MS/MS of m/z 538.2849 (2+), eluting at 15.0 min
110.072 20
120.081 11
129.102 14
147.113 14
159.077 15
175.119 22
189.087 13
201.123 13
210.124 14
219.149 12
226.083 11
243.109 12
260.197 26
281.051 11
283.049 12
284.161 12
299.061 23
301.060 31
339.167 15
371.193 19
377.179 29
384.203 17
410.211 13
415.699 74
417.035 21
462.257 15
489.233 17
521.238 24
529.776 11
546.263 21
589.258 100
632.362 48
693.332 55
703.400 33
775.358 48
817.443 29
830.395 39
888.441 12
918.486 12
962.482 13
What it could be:
1. LDQDVTLSGK - 60%
Measured neutral mass: 1074.555 Da
Peak assignments:
* 147.11 = y1
* 962.48 = y9
* 129.10 = y1-H2O
* 339.17 = b3-H2O
* 201.12 = a2
* 529.78 = parent-NH3²⁺
Another precursor seems to contribute: TSISVPDSDR (2+, m/z 538.76): y1 175.12, b2 189.09, y3 377.18, y5 589.26, y7 775.36, y8 888.44

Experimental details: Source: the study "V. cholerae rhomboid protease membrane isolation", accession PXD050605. Organism(s): Vibrio cholerae O1 biovar El Tor str. N16961. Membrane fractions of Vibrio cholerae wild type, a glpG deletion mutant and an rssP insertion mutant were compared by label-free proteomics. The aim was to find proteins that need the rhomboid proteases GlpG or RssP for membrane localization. Sample details: strain: N16961; material: membrane fraction; fraction: gel band 10. Proteins were digested with trypsin. Which instrument? Orbitrap Fusion Lumos.